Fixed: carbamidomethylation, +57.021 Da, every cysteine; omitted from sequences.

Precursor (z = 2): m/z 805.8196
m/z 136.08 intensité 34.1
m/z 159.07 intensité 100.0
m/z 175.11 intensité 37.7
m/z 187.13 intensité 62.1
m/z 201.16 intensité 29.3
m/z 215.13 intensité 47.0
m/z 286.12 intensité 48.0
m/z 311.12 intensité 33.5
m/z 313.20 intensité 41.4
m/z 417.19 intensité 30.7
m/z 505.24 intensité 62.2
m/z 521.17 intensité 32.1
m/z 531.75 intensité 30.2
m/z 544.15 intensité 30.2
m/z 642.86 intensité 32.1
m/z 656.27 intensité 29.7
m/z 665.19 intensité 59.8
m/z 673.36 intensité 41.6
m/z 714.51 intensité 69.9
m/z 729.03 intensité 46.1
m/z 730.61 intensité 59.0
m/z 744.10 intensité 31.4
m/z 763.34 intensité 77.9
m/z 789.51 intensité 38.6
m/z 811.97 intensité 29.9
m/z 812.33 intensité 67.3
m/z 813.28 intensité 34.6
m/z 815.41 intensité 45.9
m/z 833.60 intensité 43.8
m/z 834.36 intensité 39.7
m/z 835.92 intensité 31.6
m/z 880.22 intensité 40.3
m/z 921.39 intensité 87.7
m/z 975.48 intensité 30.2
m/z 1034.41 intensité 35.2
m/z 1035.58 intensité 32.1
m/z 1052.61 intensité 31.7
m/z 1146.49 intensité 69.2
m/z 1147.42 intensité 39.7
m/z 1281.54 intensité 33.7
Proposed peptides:
1) DYWGNYFCGTDGR, probability 0.99
PTMs: only the fixed ones; Elemental formula: C71H91N19O23S; Precursor mass error: -0.6 ppm; Explained intensity: 30%; Cleavages seen: 6 of 12; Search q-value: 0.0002; Source protein: Prepilin-type cleavage/methylation-like (Tery_4118, Q10X98); Residues: 200-212; Protein's organism: Trichodesmium erythraeum
Matched peaks: 136.08: imm Y | 159.07: imm W | 175.11: y(1) | 505.24: y(5) | 665.19: y(6) | 812.33: y(7) | 813.28: y(7) 13C | 975.48: y(8) | 1146.49: y(10) | 1147.42: y(10) 13C

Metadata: Organism of origin: Trichodesmium erythraeum IMS101. Proteins were subjected to digestion with trypsin. Data acquired on Orbitrap Fusion. The fragment scans are low resolution (about ±0.5 m/z).